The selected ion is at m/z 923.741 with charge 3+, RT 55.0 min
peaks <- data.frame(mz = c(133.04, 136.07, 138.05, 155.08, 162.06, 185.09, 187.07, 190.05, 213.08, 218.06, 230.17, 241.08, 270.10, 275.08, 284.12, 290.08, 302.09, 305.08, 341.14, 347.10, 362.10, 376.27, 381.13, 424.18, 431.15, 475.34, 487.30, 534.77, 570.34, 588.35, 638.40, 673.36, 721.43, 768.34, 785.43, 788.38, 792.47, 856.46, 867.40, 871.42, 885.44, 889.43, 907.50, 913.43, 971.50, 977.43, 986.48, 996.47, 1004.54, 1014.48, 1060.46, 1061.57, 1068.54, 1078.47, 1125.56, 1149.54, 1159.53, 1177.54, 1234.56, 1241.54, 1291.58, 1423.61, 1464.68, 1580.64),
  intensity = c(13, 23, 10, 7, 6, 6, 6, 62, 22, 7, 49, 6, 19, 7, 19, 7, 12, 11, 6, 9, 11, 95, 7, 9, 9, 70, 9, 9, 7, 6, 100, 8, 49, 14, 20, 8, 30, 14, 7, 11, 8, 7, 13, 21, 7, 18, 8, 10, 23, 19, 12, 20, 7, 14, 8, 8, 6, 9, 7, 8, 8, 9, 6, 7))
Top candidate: [Acetyl]-M[Oxidation]DGEEK[TMT6plex]TYGGC[Carbamidomethyl]EGPDAM[Oxidation]YVK[TMT6plex]
Estimated confidence: confident, 99%
Competing matches: none found
PTMs: acetylation on the N-terminus, oxidation on M1, a TMT 6/10/11-plex tag on K6, carbamidomethylation on C11, oxidation on M17 and a TMT 6/10/11-plex tag on K20; Theoretical neutral mass: 2768.2385 Da; Explained intensity: 89%; Backbone bonds with an ion: 14 of 19; From protein: Elongin-C (Eloc, P83940); Residues whose order the peaks leave open: E4-K6, G9-E12
Peak assignments: 133.04: Imm-C(cam) | 136.07: Imm-Y | 155.08: internal GP | 162.06: a1 | 185.09: internal PD-CO | 187.07: internal GE | 190.05: b1 | 213.08: internal PD | 218.06: internal GC[Carbamidomethyl] | 230.17: tag ion | 241.08: b2-CH4SO | 270.10: internal GPD | 275.08: internal GGC[Carbamidomethyl] | 284.12: internal EGP | 290.08: internal C[Carbamidomethyl]E | 302.09: internal DGE | 305.08: b2 | 341.14: internal GPDA | 347.10: internal GC[Carbamidomethyl]E | 362.10: b3 | 376.27: y1 | 431.15: internal PDAM[Oxidation] | 475.34: y2 | 487.30: internal EK[TMT6plex] | 534.77: y7(2+) | 570.34: internal EK[TMT6plex]T-H2O | 588.35: internal EK[TMT6plex]T | 638.40: y3 | 673.36: internal GEEK[TMT6plex] | 721.43: y4-CH4SO | 785.43: y4 | 792.47: y5-CH4SO | 856.46: y5 | 907.50: y6-CH4SO | 913.43: b6-CH4SO | 971.50: y6 | 977.43: b6 | 1004.54: y7-CH4SO | 1014.48: b7-CH4SO | 1060.46: b7-H2O | 1061.57: y8-CH4SO | 1068.54: y7 | 1078.47: b7 | 1125.56: y8 | 1177.54: b8-CH4SO | 1234.56: b9-CH4SO | 1241.54: b8 | 1291.58: b10-CH4SO | 1464.68: y12-CH4SO | 1580.64: b12-CH4SO

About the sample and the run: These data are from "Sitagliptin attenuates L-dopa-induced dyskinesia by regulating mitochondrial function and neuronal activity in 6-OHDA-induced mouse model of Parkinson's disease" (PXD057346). Material from Mus musculus was analysed. Sample conditions: run type: fraction series; material: striatum; mixed conditions: vehicle + L-dopa and sitagliptin + L-dopa; fraction: fraction 01. Protein digestion was performed with trypsin. Precursors were fragmented using HCD; instrument: Orbitrap Exploris 240.